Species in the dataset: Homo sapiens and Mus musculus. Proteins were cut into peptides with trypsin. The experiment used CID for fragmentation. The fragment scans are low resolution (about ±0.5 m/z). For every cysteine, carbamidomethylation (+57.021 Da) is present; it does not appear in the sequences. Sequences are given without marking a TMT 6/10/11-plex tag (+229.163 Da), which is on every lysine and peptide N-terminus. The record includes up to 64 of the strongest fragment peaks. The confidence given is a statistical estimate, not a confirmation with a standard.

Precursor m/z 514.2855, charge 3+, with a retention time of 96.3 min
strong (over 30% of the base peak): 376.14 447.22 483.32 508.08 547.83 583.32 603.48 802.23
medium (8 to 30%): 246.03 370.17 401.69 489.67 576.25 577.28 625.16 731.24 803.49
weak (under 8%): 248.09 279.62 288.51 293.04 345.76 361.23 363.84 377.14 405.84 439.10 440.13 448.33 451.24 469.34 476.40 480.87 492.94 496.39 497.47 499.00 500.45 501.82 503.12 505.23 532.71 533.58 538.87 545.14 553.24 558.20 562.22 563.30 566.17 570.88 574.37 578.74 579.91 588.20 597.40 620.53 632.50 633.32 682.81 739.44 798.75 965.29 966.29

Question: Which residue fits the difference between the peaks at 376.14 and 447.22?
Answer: Peak-to-peak difference 71.08; matches alanine (A), residue mass 71.04.

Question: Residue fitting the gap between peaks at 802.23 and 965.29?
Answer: Measured gap 163.06 versus residue mass 163.06: a match to tyrosine (Y).

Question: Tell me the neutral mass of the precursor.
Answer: 1539.835 Da, where the mass equals 3 times (m/z − 1.00728).

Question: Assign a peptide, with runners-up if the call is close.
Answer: DVTWAYEAK
Confidence in the match: 99%
Other contenders: nothing close

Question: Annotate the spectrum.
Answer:
376.14 y1
447.22 y2
576.25 y3
739.44 y4
370.17 y4++
545.14 b3
731.24 b4
802.23 b5
401.69 b5++
965.29 b6
483.32 b6++
547.83 b7++
583.32 b8++
558.20 y3-H2O
489.67 y6-H2O++
508.08 precursor-H2O+++
377.14 y1 iso1
448.33 y2 iso1
577.28 y3 iso1
966.29 b6 iso1

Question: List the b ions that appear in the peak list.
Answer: b3, b4, b5, b6, b7 and b8.

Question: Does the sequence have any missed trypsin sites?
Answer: Missed sites: 0.

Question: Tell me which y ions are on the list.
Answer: y1, y2, y3 and y4.